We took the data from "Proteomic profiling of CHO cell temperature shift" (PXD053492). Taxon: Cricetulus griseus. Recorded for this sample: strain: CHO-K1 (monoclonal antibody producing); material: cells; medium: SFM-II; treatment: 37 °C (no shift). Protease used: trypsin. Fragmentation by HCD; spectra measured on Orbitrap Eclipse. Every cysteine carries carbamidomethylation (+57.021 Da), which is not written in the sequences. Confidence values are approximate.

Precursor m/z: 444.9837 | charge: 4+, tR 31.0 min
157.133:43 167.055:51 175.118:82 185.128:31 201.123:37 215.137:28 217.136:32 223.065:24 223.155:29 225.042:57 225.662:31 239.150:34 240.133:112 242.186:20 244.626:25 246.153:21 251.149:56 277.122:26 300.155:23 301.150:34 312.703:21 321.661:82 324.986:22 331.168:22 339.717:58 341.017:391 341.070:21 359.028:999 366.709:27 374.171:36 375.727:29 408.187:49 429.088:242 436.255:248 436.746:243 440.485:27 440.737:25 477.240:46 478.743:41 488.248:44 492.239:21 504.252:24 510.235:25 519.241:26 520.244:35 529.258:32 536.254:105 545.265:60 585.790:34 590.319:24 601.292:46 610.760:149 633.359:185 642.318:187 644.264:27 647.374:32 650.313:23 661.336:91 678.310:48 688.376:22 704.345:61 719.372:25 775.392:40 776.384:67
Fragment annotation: {"175.118": "y1 +R", "488.248": "y4 +PTD", "244.626": "y4²⁺", "545.265": "y5 +G", "642.318": "y6 +P", "321.661": "y6²⁺", "478.743": "y9²⁺ +GEK", "536.254": "y10²⁺ +D", "585.790": "y11²⁺ +V", "650.313": "y12²⁺ +E", "251.149": "b2 +HL", "504.252": "b9²⁺", "374.171": "y3-NH3", "590.319": "b5-NH3", "223.155": "a2", "440.485": "precursor-H2O⁴⁺", "440.737": "precursor-H2O⁴⁺ 13C"}
Putative peptide: HLKVEVDGEKPGPTDR - high
PTMs: none; Molecular formula: C76H125N23O26; Explained intensity: 19%; Bonds covered: 10 of 15; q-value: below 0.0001; Order not fixed by the main ion series: H1-L2, K3-V4, G8-E9, P13-D15